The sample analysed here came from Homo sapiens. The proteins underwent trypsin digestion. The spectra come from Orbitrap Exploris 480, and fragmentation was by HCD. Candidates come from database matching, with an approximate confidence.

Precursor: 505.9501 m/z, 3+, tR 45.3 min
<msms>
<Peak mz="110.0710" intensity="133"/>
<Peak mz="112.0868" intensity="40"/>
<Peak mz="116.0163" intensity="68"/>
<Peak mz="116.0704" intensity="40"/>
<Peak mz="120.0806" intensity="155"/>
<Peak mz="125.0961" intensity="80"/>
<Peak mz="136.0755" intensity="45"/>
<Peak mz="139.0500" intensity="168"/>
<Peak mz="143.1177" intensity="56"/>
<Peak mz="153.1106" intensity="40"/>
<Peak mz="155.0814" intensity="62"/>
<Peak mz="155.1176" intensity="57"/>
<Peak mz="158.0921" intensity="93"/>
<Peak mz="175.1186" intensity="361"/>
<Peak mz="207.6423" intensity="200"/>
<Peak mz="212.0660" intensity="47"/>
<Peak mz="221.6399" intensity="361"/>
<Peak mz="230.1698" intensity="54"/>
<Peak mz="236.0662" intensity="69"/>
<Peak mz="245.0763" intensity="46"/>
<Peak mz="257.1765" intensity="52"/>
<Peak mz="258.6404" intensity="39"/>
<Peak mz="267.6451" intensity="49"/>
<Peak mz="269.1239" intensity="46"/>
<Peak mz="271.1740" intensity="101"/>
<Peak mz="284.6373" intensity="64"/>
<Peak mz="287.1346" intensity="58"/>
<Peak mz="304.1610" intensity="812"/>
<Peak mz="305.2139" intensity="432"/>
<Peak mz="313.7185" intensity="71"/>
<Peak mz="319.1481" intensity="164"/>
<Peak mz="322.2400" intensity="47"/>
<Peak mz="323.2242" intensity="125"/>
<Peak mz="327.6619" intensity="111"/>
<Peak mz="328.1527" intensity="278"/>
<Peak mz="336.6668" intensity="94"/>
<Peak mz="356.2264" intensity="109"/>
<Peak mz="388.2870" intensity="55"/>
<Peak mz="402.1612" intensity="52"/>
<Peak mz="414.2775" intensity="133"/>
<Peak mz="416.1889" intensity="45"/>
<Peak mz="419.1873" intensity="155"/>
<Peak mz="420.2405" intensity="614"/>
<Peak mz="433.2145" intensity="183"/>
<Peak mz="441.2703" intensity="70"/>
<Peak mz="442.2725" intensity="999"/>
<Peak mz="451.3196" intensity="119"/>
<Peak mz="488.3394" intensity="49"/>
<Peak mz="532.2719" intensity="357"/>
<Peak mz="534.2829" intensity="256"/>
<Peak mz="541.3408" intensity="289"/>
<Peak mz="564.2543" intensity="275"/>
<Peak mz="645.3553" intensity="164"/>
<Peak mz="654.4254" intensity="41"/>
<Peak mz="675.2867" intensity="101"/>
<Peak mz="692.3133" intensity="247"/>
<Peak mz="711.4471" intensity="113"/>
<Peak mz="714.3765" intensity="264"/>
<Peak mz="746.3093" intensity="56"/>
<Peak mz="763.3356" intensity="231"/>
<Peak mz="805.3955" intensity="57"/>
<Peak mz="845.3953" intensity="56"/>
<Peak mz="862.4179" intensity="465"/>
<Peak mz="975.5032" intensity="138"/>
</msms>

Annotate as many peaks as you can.
175.1186,y1 +R
433.2145,y4 +GSN
564.2543,y5 +M
692.3133,y6 +Q
805.3955,y7 +L
862.4179,y8 +G
975.5032,y9 +I
442.2725,b1 +(tmtpro)-H
221.6399,b1^2
541.3408,b2 +V
271.1740,b2^2
654.4254,b3 +I
711.4471,b4 +G
356.2264,b4^2
158.0921,y1-NH3
416.1889,y4-NH3
675.2867,y6-NH3
845.3953,y8-NH3
414.2775,a1
110.0710,immonium H
112.0868,immonium R-NH3
305.2139,tag ion

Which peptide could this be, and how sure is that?
(tmtpro)-HVIGLQMGSNR (0.99)

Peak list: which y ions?
y1, y4, y5, y6, y7, y8 and y9.